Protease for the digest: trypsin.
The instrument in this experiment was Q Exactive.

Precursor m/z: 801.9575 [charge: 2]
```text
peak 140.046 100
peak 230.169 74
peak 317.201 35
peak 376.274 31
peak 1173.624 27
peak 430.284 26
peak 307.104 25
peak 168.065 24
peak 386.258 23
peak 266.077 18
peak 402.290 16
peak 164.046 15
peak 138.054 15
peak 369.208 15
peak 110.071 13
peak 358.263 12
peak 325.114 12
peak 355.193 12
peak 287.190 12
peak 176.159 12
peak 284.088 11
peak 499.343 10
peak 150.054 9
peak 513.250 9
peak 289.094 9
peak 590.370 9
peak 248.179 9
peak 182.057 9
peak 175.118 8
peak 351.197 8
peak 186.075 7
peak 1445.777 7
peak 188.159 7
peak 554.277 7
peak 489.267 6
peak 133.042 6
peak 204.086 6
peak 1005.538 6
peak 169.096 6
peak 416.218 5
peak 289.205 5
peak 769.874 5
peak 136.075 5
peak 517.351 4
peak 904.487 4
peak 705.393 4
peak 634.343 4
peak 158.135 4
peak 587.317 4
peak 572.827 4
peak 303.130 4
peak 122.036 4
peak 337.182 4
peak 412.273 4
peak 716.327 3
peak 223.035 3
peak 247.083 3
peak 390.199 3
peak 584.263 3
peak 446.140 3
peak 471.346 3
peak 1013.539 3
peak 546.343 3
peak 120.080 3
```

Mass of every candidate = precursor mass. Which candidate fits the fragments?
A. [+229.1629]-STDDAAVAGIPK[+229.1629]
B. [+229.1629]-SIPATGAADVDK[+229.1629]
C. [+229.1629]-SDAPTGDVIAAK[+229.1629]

Answer: B, [+229.1629]-SIPATGAADVDK[+229.1629]. The counts of b and y ions that match are 2 for A, 10 for B and 2 for C.

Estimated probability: 0.99
Annotation: y1 (376.274); y3 (590.370); y4 (705.393); y7 (904.487); y8 (1005.538); y10 (1173.624); y10^2 (587.317); b1 (317.201); b2 (430.284); b9 (1013.539); y1-H2O (358.263); b2-H2O (412.273); a1 (289.205); a2 (402.290); a3 (499.343); intact tag (230.169)